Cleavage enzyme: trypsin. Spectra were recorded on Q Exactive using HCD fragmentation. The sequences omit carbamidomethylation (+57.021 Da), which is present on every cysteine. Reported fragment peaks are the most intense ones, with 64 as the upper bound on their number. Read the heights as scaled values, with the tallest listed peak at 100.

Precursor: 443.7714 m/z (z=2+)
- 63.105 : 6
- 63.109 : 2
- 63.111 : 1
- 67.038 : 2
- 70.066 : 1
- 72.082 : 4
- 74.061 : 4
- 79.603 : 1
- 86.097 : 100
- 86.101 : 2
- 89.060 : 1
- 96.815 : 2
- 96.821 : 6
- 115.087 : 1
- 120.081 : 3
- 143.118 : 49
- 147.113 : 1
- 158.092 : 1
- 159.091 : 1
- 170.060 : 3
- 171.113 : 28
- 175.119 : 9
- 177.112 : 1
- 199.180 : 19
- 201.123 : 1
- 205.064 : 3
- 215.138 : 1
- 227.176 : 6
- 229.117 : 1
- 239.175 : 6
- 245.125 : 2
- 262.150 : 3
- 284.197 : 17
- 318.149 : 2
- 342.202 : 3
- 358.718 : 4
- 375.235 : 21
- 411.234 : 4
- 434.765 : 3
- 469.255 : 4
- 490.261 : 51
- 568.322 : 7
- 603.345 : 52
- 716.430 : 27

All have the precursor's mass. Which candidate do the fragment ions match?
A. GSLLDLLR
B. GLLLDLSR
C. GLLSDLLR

The peptide is GLLLDLSR (B).

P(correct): 99%
Assigned peaks: {"imm. L/I": 86.097, "y5": 603.345, "y4": 490.261, "a2": 143.118, "b2": 171.113, "y6": 716.430, "y3": 375.235, "int(LL-CO)": 199.180, "b3": 284.197, "y1": 175.119, "int(LL)": 227.176, "y6++": 358.718, "y2": 262.150, "int(LLD)": 342.202, "p-H2O++": 434.765, "y2-NH3": 245.125, "int(LS)": 201.123, "int(LD)": 229.117, "y1-NH3": 158.092}